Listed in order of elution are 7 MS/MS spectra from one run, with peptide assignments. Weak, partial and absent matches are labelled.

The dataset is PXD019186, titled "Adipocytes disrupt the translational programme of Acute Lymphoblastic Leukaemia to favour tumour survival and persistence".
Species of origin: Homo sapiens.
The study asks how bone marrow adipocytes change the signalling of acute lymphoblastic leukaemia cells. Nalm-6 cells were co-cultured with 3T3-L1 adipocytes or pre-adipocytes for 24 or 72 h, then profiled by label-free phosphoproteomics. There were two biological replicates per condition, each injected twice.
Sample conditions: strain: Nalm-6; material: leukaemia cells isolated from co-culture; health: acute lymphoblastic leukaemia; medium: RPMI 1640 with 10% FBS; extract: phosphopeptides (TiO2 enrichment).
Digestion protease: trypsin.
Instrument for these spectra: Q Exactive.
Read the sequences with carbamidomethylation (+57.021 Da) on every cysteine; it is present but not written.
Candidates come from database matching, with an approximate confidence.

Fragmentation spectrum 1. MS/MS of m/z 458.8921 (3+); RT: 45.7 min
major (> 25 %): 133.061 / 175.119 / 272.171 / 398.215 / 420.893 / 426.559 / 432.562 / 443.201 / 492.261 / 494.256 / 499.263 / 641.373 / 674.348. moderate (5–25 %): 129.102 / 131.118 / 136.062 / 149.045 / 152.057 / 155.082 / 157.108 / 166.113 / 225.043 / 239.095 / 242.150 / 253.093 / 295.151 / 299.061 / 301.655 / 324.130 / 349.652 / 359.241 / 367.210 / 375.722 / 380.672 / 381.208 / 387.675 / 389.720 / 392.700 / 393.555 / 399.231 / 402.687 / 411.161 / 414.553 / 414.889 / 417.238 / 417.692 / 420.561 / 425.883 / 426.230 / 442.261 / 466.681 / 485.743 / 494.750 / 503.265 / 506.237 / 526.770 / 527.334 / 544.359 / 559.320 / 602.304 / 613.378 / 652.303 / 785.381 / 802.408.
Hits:
#1 RGLLSNHTGS[Phospho]PR (0.98)
Mass error: -1.5 ppm
Explained intensity: 32%
Bond coverage: 5 of 11
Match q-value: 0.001
Assignments: 175.119 y1, 272.171 y2, 527.334 b5, 641.373 b6, 389.720 b7^2, 157.108 y1-18, 398.215 y4-98, 499.263 y5-98, 381.208 b7-17^2, 503.265 b10-98^2, 613.378 a6, 426.230 parent-98^3

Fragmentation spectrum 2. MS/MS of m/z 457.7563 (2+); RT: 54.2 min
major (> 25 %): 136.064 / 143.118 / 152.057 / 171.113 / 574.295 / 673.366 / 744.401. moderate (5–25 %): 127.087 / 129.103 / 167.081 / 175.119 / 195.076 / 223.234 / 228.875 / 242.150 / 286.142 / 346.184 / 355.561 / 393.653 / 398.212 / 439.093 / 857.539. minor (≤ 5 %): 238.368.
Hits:
#1 AVAVDLGNR (0.99)
Mass error: -0.1 ppm
Explained intensity: 71%
Bond coverage: 5 of 8
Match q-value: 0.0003
Assignments: 175.119 y1, 346.184 y3, 574.295 y5, 673.366 y6, 744.401 y7, 171.113 b2, 242.150 b3, 143.118 a2, 286.142 internal-AVD

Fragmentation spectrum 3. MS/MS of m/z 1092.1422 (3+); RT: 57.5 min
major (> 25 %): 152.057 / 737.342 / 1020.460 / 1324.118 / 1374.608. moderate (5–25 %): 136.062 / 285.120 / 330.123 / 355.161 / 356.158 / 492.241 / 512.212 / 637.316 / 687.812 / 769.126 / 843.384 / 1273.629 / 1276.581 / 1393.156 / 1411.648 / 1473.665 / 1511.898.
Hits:
#1 AGSSASS[Phospho]PPSASSSPHPSAAVPAADPADSASGSSNK (0.25)
#2 AGSS[Phospho]ASSPPSASSSPHPSAAVPAADPADSASGSSNK (0.10)
#3 AGS[Phospho]SASSPPSASSSPHPSAAVPAADPADSASGSSNK (0.10)
Localization is not certain.
Assignments, taking the likeliest candidate: 492.241 y5, 737.342 y8, 1020.460 y11, 1374.608 y15, 687.812 y15^2, 1473.665 y16, 1324.118 y29^2, 843.384 y19-17^2, 285.120 b4-18, 356.158 b5-18, 355.161 internal-PAAD

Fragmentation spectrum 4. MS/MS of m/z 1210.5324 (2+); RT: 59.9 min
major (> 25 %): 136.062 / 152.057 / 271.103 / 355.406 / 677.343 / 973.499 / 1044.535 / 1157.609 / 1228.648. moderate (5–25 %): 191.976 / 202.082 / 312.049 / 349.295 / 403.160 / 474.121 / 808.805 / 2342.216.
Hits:
#1 KSVSTSSPAGAAIASTSGASNNSSS[Phospho]N (0.55)
#2 KSVSTSSPAGAAIASTSGASNNS[Phospho]SSN (0.10)
#3 KSVSTSSPAGAAIASTSGASNNSS[Phospho]SN (0.10)
#4 KSVSTSSPAGAAIASTSGAS[Phospho]NNSSSN (0.05)
Localization is not certain.
Assignments, taking the likeliest candidate: 474.121 y4, 677.343 b7, 973.499 b11, 1044.535 b12, 1157.609 b13, 1228.648 b14, 202.082 y2-98

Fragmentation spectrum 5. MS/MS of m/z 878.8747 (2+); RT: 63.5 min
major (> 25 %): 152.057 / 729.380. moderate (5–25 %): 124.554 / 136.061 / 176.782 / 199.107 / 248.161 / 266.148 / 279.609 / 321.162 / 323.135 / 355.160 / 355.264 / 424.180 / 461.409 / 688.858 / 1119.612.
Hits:
#1 TPSSS[Phospho]PPIT[Phospho]PPASETK (0.45)
#2 TPS[Phospho]SSPPIT[Phospho]PPASETK (0.15)
#3 TPSS[Phospho]SPPIT[Phospho]PPASETK (0.15)
#4 T[Phospho]PSSSPPIT[Phospho]PPASETK (0.05)
Localization is not certain.
Assignments, taking the likeliest candidate: 248.161 y2, 729.380 y7, 199.107 b2, 1119.612 y11-98, 355.160 b4-18, 266.148 internal-PPA

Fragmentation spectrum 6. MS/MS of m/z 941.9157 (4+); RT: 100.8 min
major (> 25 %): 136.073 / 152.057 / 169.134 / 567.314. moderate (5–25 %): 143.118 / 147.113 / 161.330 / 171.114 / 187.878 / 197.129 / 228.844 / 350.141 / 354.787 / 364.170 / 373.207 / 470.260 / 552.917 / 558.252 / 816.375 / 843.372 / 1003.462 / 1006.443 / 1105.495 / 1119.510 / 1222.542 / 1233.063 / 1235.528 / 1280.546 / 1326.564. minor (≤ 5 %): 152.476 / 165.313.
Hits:
#1 GLLEDEADYVVPVEDNDENYIHPTESSS[Phospho]PPPEK (0.50)
#2 GLLEDEADYVVPVEDNDENYIHPTES[Phospho]SSPPPEK (0.20)
#3 GLLEDEADYVVPVEDNDENYIHPTESS[Phospho]SPPPEK (0.10)
#4 GLLEDEADYVVPVEDNDENYIHPT[Phospho]ESSSPPPEK (0.05)
Localization is not certain.
Assignments, taking the likeliest candidate: 147.113 y1, 373.207 y3, 470.260 y4, 567.314 y5, 1235.528 y11, 171.114 b2, 843.372 b8, 1006.443 b9, 1105.495 b10, 143.118 a2, 169.134 internal-VP-28, 197.129 internal-VP, 136.073 immonium Y

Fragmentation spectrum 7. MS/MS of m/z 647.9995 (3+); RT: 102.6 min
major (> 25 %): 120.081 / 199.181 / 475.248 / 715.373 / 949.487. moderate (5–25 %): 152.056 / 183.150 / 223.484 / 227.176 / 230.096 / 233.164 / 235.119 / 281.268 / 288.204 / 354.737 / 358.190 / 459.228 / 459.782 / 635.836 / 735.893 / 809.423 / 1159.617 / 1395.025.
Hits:
#1 LLFIS[Phospho]EPIPHPSNELR (0.90)
Mass error: +0.3 ppm
Explained intensity: 79%
Bond coverage: 5 of 15
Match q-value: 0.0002
Assignments: 288.204 y2, 715.373 y6, 358.190 y6^2, 949.487 y8, 475.248 y8^2, 1159.617 y10, 227.176 b2, 635.836 y11-18^2, 735.893 y13-98^2, 809.423 y14-98^2, 199.181 a2, 235.119 internal-PH, 120.081 immonium F